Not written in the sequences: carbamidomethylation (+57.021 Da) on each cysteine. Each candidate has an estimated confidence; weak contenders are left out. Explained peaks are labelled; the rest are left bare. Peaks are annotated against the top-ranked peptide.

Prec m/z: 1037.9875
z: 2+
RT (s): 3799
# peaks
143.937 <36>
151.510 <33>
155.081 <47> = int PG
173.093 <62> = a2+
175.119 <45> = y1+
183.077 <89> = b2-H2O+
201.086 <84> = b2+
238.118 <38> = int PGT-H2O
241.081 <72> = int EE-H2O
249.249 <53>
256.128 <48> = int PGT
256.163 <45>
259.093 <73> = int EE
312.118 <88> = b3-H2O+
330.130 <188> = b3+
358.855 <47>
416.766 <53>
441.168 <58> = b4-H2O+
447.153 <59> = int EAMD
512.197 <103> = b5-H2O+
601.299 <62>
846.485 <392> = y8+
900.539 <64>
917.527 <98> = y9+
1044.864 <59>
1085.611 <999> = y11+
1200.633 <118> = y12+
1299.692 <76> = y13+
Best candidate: EAEEAMDVDPAAPGTFIVGR (0.90)
Chemical formula: C89H139N23O32S
Calculated mass: 2073.9677 Da
Precursor error: -3.5 ppm
Intensity explained: 86%
Protein: Ribosome assembly protein rrb1 (MMYC01_200429, A0A175WHD9)
Order not fixed by the main ion series: E1-A2, E4-D7, P10-A11, P13-G19

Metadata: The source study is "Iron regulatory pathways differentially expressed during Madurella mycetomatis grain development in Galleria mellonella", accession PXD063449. The analysed material came from Madurella mycetomatis. Conditions of this sample: strain: MM55; material: mycelia; treatment: iron limitation; time: 7 days; medium: iron-deplete yeast nitrogen base with glucose and glutamine, pH 6.5; extract: SDS lysate, FASP tryptic digest. Digest: trypsin. The instrument in this experiment was Q Exactive; ions were fragmented by HCD.